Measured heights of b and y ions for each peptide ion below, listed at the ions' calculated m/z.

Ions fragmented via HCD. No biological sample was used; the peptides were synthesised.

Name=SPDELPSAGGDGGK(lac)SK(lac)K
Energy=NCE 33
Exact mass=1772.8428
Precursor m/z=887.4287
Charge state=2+
#Product m/z	RA [%]	label
147.11	7.8	y1
185.09	8.7	b2
300.12	17.1	b3
347.23	5.3	y2
429.16	48.3	b4
434.26	6.6	y3
542.25	17.5	b5
616.81	11.0	y12++
748.42	17.3	y6
863.45	3.0	y7
920.47	4.2	y8
977.49	16.2	y9
1048.53	13.1	y10
1135.56	12.0	y11
1232.61	100.0	y12
1345.70	9.0	y13
$$$$

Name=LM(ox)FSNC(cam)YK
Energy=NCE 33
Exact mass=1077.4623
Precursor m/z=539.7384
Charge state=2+
#Product m/z	RA [%]	label
147.11	48.8	y1
261.13	100.0	b2
310.18	35.1	y2
408.20	8.5	b3
$$$$

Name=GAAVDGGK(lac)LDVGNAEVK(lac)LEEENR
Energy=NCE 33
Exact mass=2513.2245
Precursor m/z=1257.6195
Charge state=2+
#Product m/z	RA [%]	label
175.12	13.2	y1
200.10	35.7	b3
289.16	24.9	y2
299.17	13.8	b4
414.20	8.7	b5
418.20	9.1	y3
528.24	7.6	b7
547.25	31.8	y4
676.29	33.6	y5
789.37	46.2	y6
989.49	42.6	y7
1088.56	29.9	y8
1217.60	25.8	y9
1288.64	20.9	y10
1402.68	14.7	y11
1459.70	100.0	y12
1558.77	39.1	y13
1673.80	36.6	y14
1786.88	22.7	y15
$$$$

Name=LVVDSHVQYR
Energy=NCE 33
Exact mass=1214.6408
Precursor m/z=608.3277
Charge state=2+
#Product m/z	RA [%]	label
175.12	21.7	y1
213.16	51.5	b2
312.23	2.2	b3
338.18	8.4	y2
351.69	12.7	y5++
395.20	22.6	y6++
427.26	2.7	b4
452.72	23.7	y7++
466.24	22.8	y3
502.25	46.3	y8++
551.79	15.8	y9++
565.31	28.7	y4
651.35	4.7	b6
702.37	22.4	y5
750.41	1.9	b7
789.40	54.7	y6
878.47	1.1	b8
904.43	75.3	y7
1003.50	100.0	y8
1102.56	10.7	y9
$$$$

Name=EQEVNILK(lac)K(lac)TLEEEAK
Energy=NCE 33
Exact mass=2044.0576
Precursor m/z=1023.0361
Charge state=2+
#Product m/z	RA [%]	label
147.11	30.0	y1
218.15	52.1	y2
258.11	57.7	b2
387.15	30.9	b3
476.24	40.8	y4
605.28	38.7	y5
819.41	85.4	y7
1019.53	99.3	y8
1219.64	83.0	y9
1332.73	100.0	y10
1559.85	39.0	y12
$$$$

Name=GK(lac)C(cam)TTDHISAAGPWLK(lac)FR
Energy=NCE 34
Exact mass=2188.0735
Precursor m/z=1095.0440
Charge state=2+
#Product m/z	RA [%]	label
175.12	34.3	y1
258.14	32.1	b2
322.19	8.0	y2
418.18	4.3	b3
522.30	13.4	y3
635.39	8.3	y4
918.52	12.2	y6
975.54	32.0	y7
1046.58	24.4	y8
1117.62	16.2	y9
1204.65	100.0	y10
1271.57	6.6	b12
1317.73	37.6	y11
1454.79	29.5	y12
1569.82	10.4	y13
1670.86	4.9	y14
$$$$

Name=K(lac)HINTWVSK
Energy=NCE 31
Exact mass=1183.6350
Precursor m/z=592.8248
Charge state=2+
#Product m/z	RA [%]	label
147.11	31.7	y1
234.14	94.2	y2
333.21	22.7	y3
333.68	1.2	b5++
338.18	100.0	b2
426.72	9.7	b6++
451.27	26.0	b3
492.77	43.3	y8++
519.29	7.3	y4
519.77	4.2	b8++
565.31	10.1	b4
620.34	7.3	y5
666.36	18.1	b5
734.38	24.0	y6
847.47	44.6	y7
852.44	22.5	b6
951.50	15.5	b7
984.53	10.8	y8
1038.54	1.8	b8
$$$$